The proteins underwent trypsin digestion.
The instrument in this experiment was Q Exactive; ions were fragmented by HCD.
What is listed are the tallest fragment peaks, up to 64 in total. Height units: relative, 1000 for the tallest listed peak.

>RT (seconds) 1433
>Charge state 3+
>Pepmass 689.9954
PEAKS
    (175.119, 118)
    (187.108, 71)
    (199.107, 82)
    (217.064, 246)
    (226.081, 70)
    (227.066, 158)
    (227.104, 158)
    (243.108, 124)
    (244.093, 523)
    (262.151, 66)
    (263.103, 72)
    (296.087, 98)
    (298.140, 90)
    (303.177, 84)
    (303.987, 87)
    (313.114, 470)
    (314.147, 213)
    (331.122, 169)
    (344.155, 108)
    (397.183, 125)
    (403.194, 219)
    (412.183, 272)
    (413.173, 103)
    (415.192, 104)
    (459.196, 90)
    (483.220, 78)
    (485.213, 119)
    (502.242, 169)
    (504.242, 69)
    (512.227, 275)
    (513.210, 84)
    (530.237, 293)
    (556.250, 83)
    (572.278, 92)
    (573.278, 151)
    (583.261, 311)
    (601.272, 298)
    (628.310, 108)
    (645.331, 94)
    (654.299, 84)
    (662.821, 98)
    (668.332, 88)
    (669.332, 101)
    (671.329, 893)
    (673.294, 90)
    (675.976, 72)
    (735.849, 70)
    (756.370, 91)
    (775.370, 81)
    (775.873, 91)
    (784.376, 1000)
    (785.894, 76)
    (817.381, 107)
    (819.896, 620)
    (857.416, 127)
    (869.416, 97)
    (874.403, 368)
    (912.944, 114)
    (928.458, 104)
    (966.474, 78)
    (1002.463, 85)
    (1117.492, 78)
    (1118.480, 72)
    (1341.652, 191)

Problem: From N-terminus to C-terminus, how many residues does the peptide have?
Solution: The peptide is 19 residues long.

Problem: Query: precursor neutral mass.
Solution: The calculation (m/z − 1.00728) × 3 returns 2066.964 Da.

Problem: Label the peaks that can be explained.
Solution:
| m/z | ion |
|---|---|
| 175.12 | y1 |
| 628.31 | y5 |
| 756.37 | y6 |
| 857.42 | y7 |
| 928.46 | y8 |
| 572.28 | y10^2+ |
| 1341.65 | y12 |
| 671.33 | y12^2+ |
| 735.85 | y13^2+ |
| 784.38 | y14^2+ |
| 819.90 | y15^2+ |
| 869.42 | y16^2+ |
| 912.94 | y17^2+ |
| 244.09 | b2 |
| 331.12 | b3 |
| 662.82 | y12-NH3^2+ |
| 775.37 | y14-H2O^2+ |
| 775.87 | y14-NH3^2+ |
| 226.08 | b2-H2O |
| 227.07 | b2-NH3 |
| 313.11 | b3-H2O |
| 412.18 | b4-H2O |
| 413.17 | b4-NH3 |
| 483.22 | b5-H2O |
| 187.11 | internal-SV |
| 199.11 | internal-PT |
| 227.10 | internal-PE |
| 298.14 | internal-APE |
| 344.16 | internal-QSQ |

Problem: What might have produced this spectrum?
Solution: DQSVAPEPTSQATQSQTHR
P(correct): 0.99

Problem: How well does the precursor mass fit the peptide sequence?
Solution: A theoretical m/z of 689.9945 puts the error at +1.3 ppm.

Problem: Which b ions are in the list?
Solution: b2 and b3.